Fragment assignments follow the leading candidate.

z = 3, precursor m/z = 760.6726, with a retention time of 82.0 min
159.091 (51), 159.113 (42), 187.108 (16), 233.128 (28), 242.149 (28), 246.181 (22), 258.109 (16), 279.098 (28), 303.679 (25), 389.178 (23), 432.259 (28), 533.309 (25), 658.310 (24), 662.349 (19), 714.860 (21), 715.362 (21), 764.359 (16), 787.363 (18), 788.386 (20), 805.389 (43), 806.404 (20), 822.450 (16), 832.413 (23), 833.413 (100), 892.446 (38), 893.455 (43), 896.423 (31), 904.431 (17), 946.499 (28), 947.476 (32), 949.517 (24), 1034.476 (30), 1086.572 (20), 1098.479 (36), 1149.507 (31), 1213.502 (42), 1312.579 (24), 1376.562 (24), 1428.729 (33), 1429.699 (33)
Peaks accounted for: immonium W 159.091 | y10 1213.502 | y9 1098.479 | y7 896.423 | y10-CH4SO 1149.507 | y9-CH4SO 1034.476 | y3 432.259 | b2 242.149 | y4 533.309 | y11 1376.562 | b6 658.310 | y2 246.181 | y5 662.349 | b7-H2O 787.363 | b8 904.431
Match: IQEADTFVYDSDSM[Oxidation]ETWVK
Assignment confidence: 0.99
Matched intensity: 37% | Protein match: Zinc ABC transporter substrate-binding protein AdcA (IGS65_001820, A0AAX1K462) | Location: 82-100 | Observed mass: 2278.996 Da | Order not shown by the fragments: I1-Q2, E3-T6, F7-V8, S11-D12, S13-M14, V18-K19

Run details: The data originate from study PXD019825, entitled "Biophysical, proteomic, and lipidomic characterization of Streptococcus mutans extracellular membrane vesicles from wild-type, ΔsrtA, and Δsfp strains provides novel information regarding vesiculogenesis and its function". Derived from Streptococcus mutans serotype C. Experimental condition: material: cytoplasmic membrane; medium: Terleckyj defined medium; genotype: wild type. Protein cleavage by trypsin. MS instrument: Q Exactive HF.